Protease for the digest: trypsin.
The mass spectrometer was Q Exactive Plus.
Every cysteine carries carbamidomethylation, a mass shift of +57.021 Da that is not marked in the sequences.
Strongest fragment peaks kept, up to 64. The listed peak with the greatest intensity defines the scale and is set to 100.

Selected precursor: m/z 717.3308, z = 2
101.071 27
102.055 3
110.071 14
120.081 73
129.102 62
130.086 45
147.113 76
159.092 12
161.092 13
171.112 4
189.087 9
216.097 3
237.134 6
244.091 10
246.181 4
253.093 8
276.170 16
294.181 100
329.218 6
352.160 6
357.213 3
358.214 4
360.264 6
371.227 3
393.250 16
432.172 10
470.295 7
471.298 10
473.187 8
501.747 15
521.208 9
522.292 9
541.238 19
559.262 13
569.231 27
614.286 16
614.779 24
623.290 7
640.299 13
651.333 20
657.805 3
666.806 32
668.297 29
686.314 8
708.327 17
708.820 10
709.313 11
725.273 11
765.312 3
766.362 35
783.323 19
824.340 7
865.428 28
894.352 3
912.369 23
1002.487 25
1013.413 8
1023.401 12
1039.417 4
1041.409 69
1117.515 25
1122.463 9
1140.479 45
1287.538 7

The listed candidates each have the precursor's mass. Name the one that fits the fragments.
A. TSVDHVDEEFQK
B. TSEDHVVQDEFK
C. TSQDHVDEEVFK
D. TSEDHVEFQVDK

The answer is C. b and y ions matched in the spectrum: 5 for A, 7 for B, 23 for C and 5 for D.

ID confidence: 99%
Explained peaks: 294.181 y2 | 147.113 y1 | 120.081 imm. F | 1041.409 b9 | 129.102 y1-H2O | 1140.479 b10 | 130.086 y1-NH3 | 766.362 y6 | 666.806 y11++ | 668.297 b6 | 865.428 y7 | 101.071 imm. Q | 569.231 b5 | 1117.515 y9 | 1002.487 y8 | 614.779 y10-NH3++ | 912.369 b8 | 651.333 y5 | 541.238 a5 | 783.323 b7 | 708.327 p-H2O++ | 276.170 y2-H2O | 614.286 y10-H2O++ | 393.250 y3 | 501.747 y8++ | 110.071 imm. H | 161.092 a2 | 559.262 y9++ | 1023.401 b9-H2O | 708.820 p-NH3++ | 432.172 b4 | 244.091 int(QD) | 522.292 y4 | 189.087 b2 | 521.208 b9++ | 1122.463 b10-H2O | 253.093 int(DH) | 473.187 int(VDEE) | 1013.413 a9 | 1287.538 b11 | 623.290 y10++ | 237.134 int(HV) | 352.160 int(DHV) | 102.055 imm. E | 657.805 y11-H2O++ | 216.097 int(SQ) | 894.352 b8-H2O | 765.312 b7-H2O